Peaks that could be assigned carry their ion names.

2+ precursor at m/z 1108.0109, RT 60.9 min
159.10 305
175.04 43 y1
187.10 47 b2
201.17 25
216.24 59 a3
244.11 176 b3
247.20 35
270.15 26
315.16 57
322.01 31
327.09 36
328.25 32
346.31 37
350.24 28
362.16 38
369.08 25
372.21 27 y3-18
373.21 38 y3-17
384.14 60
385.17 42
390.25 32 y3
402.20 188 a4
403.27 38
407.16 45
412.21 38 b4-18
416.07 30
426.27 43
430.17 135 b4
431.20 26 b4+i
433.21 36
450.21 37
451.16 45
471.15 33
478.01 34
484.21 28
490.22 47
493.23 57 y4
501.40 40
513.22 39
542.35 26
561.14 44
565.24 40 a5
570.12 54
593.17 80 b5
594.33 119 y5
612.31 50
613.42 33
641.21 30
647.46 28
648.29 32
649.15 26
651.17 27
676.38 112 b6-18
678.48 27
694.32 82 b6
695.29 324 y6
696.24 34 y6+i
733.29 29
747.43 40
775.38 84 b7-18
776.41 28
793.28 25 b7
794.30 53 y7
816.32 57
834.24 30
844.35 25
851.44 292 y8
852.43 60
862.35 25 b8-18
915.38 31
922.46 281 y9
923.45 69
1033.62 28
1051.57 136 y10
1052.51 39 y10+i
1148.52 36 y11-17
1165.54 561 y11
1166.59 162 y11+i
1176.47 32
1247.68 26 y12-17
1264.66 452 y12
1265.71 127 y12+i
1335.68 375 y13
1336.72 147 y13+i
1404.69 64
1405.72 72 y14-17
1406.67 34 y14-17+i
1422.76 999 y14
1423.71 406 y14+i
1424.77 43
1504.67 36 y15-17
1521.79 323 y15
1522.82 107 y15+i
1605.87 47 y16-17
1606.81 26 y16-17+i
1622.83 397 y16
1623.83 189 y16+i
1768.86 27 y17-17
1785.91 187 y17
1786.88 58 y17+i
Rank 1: DAGWYTVSAVNEAGVTTCNTR - 99%
PTMs: none
Monoisotopic mass: 2214.0011 Da
Bond coverage: 18 of 20
Organism: Homo sapiens
Observed mass: 2214.007 Da
Order not fixed by the main ion series: D1-A2, N19-T20

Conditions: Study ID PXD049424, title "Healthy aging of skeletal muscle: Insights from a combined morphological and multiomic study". The sample is from Homo sapiens. Label-free proteomic profiling of healthy human skeletal muscle biopsies from two groups, to describe molecular differences in muscle under physiological conditions. The proteomes of the two groups were compared as part of a combined morphological, transcriptomic and proteomic study. Conditions of this sample: material: skeletal muscle biopsy; clinical group: healthy (no neuromuscular disorder); extract: whole tissue protein lysate, tryptic digest. The digest was prepared with trypsin. The instrument was Orbitrap Fusion Lumos, and the fragmentation method was HCD. Expect fragment mass errors of up to 0.5 m/z.